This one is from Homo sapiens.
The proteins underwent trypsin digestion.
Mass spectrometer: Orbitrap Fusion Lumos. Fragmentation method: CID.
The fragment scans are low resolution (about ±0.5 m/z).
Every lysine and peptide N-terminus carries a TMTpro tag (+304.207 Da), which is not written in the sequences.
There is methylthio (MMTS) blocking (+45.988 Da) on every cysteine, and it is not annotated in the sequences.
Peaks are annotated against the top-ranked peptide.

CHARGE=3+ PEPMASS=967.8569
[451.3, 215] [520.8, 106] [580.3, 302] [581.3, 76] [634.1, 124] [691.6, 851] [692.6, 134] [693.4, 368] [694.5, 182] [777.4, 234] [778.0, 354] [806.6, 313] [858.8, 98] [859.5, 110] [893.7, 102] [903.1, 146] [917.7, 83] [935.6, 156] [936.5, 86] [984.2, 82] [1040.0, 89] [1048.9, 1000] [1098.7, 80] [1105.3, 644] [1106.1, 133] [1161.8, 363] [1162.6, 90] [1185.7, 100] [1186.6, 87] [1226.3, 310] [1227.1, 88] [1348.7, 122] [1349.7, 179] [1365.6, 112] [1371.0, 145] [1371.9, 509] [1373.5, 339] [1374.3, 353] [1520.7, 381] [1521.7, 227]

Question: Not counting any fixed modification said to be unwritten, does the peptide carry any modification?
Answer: No, there is none to report.

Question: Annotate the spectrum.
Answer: [(451.3, "y1"), (580.3, "y2"), (693.4, "y3"), (806.6, "y4"), (935.6, "y5"), (1098.7, "y6"), (1185.7, "y7"), (1348.7, "y8"), (1520.7, "y10"), (520.8, "b4++"), (634.1, "b6++"), (691.6, "b7++"), (777.4, "b9++"), (858.8, "b10++"), (984.2, "b12++"), (1048.9, "b13++"), (1105.3, "b14++"), (1161.8, "b15++"), (1226.3, "b16++"), (893.7, "b11-H2O++"), (1040.0, "b13-NH3++ or b13-H2O++"), (581.3, "y2 iso1"), (694.5, "y3 iso1"), (936.5, "y5 iso1"), (1186.6, "y7 iso1"), (1521.7, "y10 iso1")]

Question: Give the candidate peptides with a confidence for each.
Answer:
* TTKTPEDGDYSYEIIEK - firm, 99%